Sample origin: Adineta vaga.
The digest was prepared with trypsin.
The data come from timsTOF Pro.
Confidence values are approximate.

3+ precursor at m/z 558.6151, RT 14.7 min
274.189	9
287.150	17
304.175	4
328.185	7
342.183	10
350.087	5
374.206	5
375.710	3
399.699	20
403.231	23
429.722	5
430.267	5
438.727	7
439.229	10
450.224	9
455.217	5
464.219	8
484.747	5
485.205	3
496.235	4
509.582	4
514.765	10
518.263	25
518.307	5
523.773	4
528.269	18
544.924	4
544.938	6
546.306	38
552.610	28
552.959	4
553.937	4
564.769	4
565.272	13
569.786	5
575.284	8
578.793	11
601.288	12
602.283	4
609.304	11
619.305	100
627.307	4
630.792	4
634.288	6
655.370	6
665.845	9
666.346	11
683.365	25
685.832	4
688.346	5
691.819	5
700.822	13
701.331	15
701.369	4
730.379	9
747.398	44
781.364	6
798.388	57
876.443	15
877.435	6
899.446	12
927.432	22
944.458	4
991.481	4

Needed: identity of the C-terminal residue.
Arginine (R).

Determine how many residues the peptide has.
Residue count: 13.

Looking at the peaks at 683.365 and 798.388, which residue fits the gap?
The residue mass of aspartate (D) is 115.027, which matches the gap of 115.023.

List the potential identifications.
FRIEHDEKTDEVR [secure]

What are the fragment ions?
y(5) = 619.305, b(6) = 798.388, y(6) = 747.398, b(4) = 546.306, precursor-H2O 3+ = 552.610, b(5) = 683.365, y(4) = 518.263, y(3) = 403.231, b(7) = 927.432, b(6) 2+ = 399.699, b(8) 2+ = 528.269, b(2)-NH3 = 287.150, y(7) = 876.443, b(11) 2+ = 700.822, y(5)-H2O = 601.288, b(5)-NH3 = 666.346, b(9) 2+ = 578.793, b(5) 2+ = 342.183, y(2) = 274.189, y(6)-NH3 = 730.379, b(7) 2+ = 464.219, y(7) 2+ = 438.727, a(5) = 655.370, b(6)-NH3 = 781.364, b(9)-H2O 2+ = 569.786, b(11)-H2O 2+ = 691.819, a(4) = 518.307, b(7)-H2O 2+ = 455.217, y(7)-H2O 2+ = 429.722, y(6) 2+ = 374.206, y(11) 2+ = 685.832, y(8) 2+ = 496.235, y(9) 2+ = 564.769, y(8) = 991.481, b(2) = 304.175, y(5)-NH3 = 602.283, b(10)-H2O 2+ = 627.307

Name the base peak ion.
m/z 619.305 = y(5); the last 5 residues (TDEVR), charge 1+.